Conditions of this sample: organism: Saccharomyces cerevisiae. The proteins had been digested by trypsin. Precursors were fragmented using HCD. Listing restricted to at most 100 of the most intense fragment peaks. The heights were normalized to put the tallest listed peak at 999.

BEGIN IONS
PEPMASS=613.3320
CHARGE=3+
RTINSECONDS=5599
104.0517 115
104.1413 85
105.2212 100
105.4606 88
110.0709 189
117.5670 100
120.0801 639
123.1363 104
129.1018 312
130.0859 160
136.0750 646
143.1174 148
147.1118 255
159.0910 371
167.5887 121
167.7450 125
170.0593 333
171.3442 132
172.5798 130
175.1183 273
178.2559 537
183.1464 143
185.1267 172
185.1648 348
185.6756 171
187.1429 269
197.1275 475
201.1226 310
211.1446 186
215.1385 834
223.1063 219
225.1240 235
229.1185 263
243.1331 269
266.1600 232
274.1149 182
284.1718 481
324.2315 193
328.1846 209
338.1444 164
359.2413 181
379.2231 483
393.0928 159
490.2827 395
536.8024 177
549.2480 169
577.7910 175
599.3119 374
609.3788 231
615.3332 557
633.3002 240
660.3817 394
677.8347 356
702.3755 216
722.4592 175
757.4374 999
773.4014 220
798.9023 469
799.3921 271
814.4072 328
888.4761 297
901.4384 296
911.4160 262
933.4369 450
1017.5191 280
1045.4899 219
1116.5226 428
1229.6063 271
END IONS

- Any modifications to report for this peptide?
  No.

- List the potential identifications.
  WPLLVIAGSSSQSDIHK, probability 0.99

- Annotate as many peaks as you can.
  {"imm. H": 110.0709, "y1-H2O": 129.1018, "y1-NH3": 130.0859, "y1": 147.1118, "imm. W": 159.0910, "y2-H2O": 266.1600, "y2": 284.1718, "y5": 599.3119, "b5": 609.3788, "b6": 722.4592, "y7": 814.4072, "y8": 901.4384, "y10": 1045.4899, "y11": 1116.5226, "y12": 1229.6063}

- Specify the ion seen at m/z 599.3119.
  The signal at m/z 599.3119 corresponds to y5, namely the last 5 residues (SDIHK), charge 1+.

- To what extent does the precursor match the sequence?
  A theoretical m/z of 613.3317 puts the error at +0.4 ppm.

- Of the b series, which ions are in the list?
  b5 and b6.

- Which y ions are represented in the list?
  y1, y2, y5, y7, y8, y10, y11 and y12.